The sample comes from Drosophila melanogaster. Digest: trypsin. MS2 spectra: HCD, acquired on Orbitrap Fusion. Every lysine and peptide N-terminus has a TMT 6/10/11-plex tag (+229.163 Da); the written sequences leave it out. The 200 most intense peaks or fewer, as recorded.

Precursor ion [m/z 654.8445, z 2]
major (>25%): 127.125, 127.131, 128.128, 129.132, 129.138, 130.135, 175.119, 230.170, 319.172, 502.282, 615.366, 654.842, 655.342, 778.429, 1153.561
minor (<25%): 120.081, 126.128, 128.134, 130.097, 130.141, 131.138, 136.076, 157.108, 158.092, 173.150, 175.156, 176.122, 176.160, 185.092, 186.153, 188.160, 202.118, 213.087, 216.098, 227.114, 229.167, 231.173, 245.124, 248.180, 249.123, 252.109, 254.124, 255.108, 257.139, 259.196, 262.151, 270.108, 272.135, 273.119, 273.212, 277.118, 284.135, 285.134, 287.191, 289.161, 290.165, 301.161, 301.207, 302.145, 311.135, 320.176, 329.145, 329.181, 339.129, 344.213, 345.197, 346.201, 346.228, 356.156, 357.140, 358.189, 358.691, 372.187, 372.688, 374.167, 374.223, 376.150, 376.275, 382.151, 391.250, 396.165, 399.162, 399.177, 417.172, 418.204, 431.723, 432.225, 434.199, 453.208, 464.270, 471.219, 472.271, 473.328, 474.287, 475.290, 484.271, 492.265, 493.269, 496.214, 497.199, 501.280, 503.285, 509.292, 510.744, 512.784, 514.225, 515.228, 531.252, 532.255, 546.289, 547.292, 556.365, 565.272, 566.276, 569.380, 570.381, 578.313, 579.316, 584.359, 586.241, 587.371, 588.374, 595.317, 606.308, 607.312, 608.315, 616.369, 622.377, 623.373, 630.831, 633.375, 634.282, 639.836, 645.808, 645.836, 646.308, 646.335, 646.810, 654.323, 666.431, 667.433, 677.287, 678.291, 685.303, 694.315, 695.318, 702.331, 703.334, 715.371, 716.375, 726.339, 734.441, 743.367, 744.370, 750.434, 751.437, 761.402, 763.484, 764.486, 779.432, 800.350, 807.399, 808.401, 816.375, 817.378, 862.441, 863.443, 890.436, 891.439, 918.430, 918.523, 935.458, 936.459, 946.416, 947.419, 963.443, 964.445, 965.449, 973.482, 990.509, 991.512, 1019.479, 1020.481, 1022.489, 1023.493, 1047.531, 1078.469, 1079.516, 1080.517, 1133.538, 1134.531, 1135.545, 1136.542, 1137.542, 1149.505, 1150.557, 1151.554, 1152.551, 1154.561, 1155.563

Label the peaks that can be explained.
tag reporter at 126.128; tag reporter at 127.125; tag reporter at 127.131; tag reporter at 128.128; tag reporter at 128.134; tag reporter at 129.132; tag reporter at 129.138; tag reporter at 130.135; tag reporter at 130.141; tag reporter at 131.138; Y immonium at 136.076; y1-H2O at 157.108; y1-NH3 at 158.092; y1 at 175.119; y1 isotope at 176.122; int PD-CO at 185.092; int PD at 213.087; int SQ at 216.098; tag ion at 230.170; tag ion isotope at 231.173; y2-NH3 at 245.124; a1 at 259.196; y2 at 262.151; int PDG at 270.108; b1 at 287.191; y3-H2O at 301.161; y3-NH3 at 302.145; y3 at 319.172; y3 isotope at 320.176; int SQL at 329.181; a2 at 346.228; int PDGS at 357.140; b2 at 374.223; int YPD at 376.150; y4-NH3 at 417.172; y4 at 434.199; a3 at 474.287; a3 isotope at 475.290; b3-H2O at 484.271; b3 at 502.282; b3 isotope at 503.285; y5-NH3 at 514.225; y5-NH3 isotope at 515.228; y5 at 531.252; y5 isotope at 532.255; a4 at 587.371; a4 isotope at 588.374; b4 at 615.366; b4 isotope at 616.369; prec-H2O++ at 645.836; prec-H2O++ isotope at 646.335; prec++ at 654.842; prec++ isotope at 655.342; y6-NH3 at 677.287; y6-NH3 isotope at 678.291; y6 at 694.315; y6 isotope at 695.318; a5 at 750.434; a5 isotope at 751.437; b5-NH3 at 761.402; b5 at 778.429; b5 isotope at 779.432; y7 at 807.399; y7 isotope at 808.401; y8-NH3 at 918.430; y8 at 935.458; y8 isotope at 936.459; b7-NH3 at 973.482; b7 at 990.509; b7 isotope at 991.512; y9 at 1022.489; y9 isotope at 1023.493; b8 at 1047.531

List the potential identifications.
GSQLYPDGSR
Confidence: 0.90

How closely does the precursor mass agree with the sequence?
The calculated value is m/z 654.8409, and the resulting error is +5.5 ppm.

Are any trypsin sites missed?
Missed cleavages: none.

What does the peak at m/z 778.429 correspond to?
For m/z 778.429, the assignment is b5: the first 5 residues (GSQLY), charge 1+.